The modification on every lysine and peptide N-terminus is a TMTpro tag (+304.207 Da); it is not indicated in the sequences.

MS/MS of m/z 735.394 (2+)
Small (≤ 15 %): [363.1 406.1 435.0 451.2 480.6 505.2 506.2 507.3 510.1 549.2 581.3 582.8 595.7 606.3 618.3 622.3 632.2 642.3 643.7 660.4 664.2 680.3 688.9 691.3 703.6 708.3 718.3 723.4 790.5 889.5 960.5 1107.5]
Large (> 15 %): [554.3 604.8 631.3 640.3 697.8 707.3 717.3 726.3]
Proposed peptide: TTPSVVAFTADG
Confidence in the match: 99%
Elemental formula: C59[13C]7H105N13[15N]2O22
Monoisotopic mass: 1468.7734 Da
Intensity explained: 22%
Cleavages seen: 7 of 11
Species: Mus musculus
Order taken from the database: P3-S4, T9-G12
Peaks accounted for: 363.1 (y4+); 406.1 (b1+); 507.3 (b2+); 510.1 (y5+); 581.3 (y6+); 680.3 (y7+); 691.3 (b4+); 726.3 (precursor-H2O++); 790.5 (b5+); 889.5 (b6+); 960.5 (b7+); 1107.5 (b8+)

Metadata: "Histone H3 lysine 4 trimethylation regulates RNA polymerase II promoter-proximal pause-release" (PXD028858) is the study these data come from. The material is from Mus musculus. Sample details: strain: E14 embryonic stem cells, DPY30-mAID; material: cells; extract: immunoprecipitate; mixed conditions: vehicle (DMSO) 0 h and auxin 8 h; anti-RNA polymerase II and IgG control pull-downs. The sample was digested using trypsin. Setup: Orbitrap Fusion Lumos, CID. Fragments were measured at unit resolution, so match them within 0.5 m/z.